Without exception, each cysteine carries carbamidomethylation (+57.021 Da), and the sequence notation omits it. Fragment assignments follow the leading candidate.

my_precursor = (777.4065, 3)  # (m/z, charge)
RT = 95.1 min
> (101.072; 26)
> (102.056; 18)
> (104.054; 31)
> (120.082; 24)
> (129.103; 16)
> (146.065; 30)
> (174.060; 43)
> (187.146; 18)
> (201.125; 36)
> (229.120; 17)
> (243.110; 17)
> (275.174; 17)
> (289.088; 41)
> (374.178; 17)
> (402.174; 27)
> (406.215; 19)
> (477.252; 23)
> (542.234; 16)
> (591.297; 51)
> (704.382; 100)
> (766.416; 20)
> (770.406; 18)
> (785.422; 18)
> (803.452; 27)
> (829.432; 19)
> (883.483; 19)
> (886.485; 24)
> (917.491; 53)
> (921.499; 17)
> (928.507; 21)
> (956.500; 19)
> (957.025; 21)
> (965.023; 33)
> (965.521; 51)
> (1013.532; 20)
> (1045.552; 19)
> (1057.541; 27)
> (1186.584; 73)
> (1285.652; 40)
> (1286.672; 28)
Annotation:
275.174,y2 +QK
406.215,y3 +M
477.252,y4 +A
591.297,y5 +N
704.382,y6 +I
803.452,y7 +V
917.491,y8 +N
1045.552,y9 +Q
921.499,y16(2+)
965.023,y17(2+) +S
174.060,b1 +(+42.01)-M
289.088,b2 +D
402.174,b3 +L
829.432,b7
928.507,b8 +V
1057.541,b9 +E
1186.584,b10 +E
1285.652,b11 +V
129.103,y1-18
956.500,y17-17(2+)
542.234,b5-18
146.065,a1
374.178,a3
201.125,internal LS
229.120,internal DL
243.110,internal QN
101.072,immonium Q
102.056,immonium E
104.054,immonium M
965.521,y17(2+) isotope
Best hit: (+42.01)-MDLSALRVEEVQNVINAMQK
How sure: 99%
Molecular formula: C98H168N28O33S2; Precursor mass error: +8.9 ppm; Bond coverage: 16 of 19; Source protein: Breast cancer type 1 susceptibility protein (BRCA1, P38398); Residues: 1-20; Stretches of unproven order: A5-R7, Q19-K20

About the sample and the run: The sample was obtained from Homo sapiens. Experimental condition: extract: whole proteome; method: triplex SILAC (light/medium/heavy), basic reversed-phase fractionation, Q Exactive; silac mix: light lenalidomide 1 uM, medium lenalidomide 10 uM, heavy DMSO; fraction: 03. For digestion, trypsin was used. The technique used to fragment the peptides was HCD.